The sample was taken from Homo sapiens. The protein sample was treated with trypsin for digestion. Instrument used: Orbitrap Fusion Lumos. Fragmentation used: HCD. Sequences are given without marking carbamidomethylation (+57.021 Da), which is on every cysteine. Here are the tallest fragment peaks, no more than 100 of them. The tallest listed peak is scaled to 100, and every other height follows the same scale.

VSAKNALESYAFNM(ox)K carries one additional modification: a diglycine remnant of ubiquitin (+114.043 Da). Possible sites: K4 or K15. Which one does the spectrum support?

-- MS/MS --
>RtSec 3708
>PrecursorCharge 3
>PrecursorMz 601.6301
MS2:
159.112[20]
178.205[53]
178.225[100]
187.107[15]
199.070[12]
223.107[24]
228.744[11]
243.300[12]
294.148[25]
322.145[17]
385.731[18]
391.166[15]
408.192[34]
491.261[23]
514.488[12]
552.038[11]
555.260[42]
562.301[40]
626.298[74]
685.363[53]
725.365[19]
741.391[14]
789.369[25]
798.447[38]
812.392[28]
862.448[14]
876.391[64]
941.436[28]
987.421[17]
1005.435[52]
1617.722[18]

VSAK(gg)NALESYAFNM(ox)K, modified at K4. K4 fits y5+ at 626.298, b6+ at 685.363 and y7+ at 876.391; the alternative, K15, fails to.

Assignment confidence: 0.99
Peak assignments:
a2+: 159.112
b2+: 187.107
y2+: 294.148
y3-NH3+: 391.166
y3+: 408.192
y4-CH4SO+: 491.261
y4+: 555.260
y5-CH4SO+: 562.301
y5+: 626.298
b6+: 685.363
y6-CH4SO+: 725.365
b7+: 798.447
y7-CH4SO+: 812.392
y7+: 876.391
y8-CH4SO+: 941.436
y8-H2O+: 987.421
y8+: 1005.435